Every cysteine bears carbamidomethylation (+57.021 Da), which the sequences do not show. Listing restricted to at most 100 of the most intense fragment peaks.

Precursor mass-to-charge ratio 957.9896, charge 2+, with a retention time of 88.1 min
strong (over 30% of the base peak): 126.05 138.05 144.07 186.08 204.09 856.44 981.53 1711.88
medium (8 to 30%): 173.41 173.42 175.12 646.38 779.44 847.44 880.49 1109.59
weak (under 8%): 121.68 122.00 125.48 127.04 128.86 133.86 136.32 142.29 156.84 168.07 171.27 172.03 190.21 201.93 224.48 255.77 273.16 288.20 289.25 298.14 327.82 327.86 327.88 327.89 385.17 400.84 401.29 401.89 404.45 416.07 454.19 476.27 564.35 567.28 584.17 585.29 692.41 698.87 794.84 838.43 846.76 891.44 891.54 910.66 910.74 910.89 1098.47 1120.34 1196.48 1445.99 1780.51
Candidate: ESVSSLQTTSQYLIR + O-linked sugar of composition HexNAc1 (+203.079 Da) (site open), 90%
Observed mass: 1913.965 Da
Marked peaks: y1 at 175.12, y2 at 288.20, y3 at 401.29, y4 at 564.35, y5 at 692.41, y6 at 779.44, y7 at 880.49, y8 at 981.53, y9 at 1109.59, y12 2+ at 698.87, b3-H2O at 298.14, b4-H2O at 385.17, b6-H2O at 585.29, HexNAc fragment oxonium at 138.05, HexNAc fragment oxonium at 144.07, HexNAc-2H2O oxonium at 168.07, HexNAc-H2O oxonium at 186.08, HexNAc oxonium at 204.09, Y0 2+ at 856.44, Y0 at 1711.88

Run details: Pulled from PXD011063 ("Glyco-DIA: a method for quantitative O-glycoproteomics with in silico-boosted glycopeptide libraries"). Biological source: Homo sapiens. Sample conditions: material: cells; extract: tryptic digest, VVA lectin enrichment (Tn glycopeptides). Protease used: trypsin. Which instrument and fragmentation? Orbitrap Fusion and HCD.